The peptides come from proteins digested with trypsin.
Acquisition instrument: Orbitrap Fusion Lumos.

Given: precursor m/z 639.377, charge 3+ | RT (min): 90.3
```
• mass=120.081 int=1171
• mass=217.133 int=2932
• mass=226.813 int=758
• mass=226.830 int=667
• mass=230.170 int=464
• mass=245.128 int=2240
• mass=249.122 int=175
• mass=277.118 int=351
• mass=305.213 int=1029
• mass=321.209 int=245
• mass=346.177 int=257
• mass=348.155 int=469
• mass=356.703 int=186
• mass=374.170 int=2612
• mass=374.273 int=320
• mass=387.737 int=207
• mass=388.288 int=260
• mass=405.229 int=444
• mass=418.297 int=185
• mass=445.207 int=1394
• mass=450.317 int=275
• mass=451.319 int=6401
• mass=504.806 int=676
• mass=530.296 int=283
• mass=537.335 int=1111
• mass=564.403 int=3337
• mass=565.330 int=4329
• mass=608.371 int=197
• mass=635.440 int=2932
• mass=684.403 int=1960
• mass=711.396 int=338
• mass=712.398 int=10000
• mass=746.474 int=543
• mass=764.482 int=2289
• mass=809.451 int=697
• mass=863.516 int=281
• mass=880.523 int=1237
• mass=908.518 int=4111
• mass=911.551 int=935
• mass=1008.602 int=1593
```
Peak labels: 451.319 [y1 +K(tmtpro)], 564.403 [y2 +L], 635.440 [y3 +A], 764.482 [y4 +E], 911.551 [y5 +F], 1008.602 [y6 +P], 504.806 [y6++], 565.330 [b2 +(tmtpro)-PY], 712.398 [b3 +F], 809.451 [b4 +P], 908.518 [b5 +V], 746.474 [y4-H2O], 374.273 [a1], 537.335 [a2], 684.403 [a3], 880.523 [a5], 217.133 [int FP-CO], 245.128 [int FP], 249.122 [int FE-CO], 277.118 [int FE], 348.155 [int FEA], 374.170 [int PFE], 445.207 [int PFEA], 120.081 [imm F], 305.213 [cleaved tag]
Interpretation: (tmtpro)-PYFPVPFEALK(tmtpro)
Posterior probability: 99%
Modified residues: a TMTpro tag on the N-terminus and a TMTpro tag on K11
Theoretical neutral mass: 1915.1105 Da
Share of listed intensity explained: 92%
Bond coverage: 9 of 10
From protein: Metallo-beta-lactamase superfamily protein (Bd3353, Q6MI25)
Residues: 151-161
Organism: Bdellovibrio bacteriovorus
Measured neutral mass: 1915.109 Da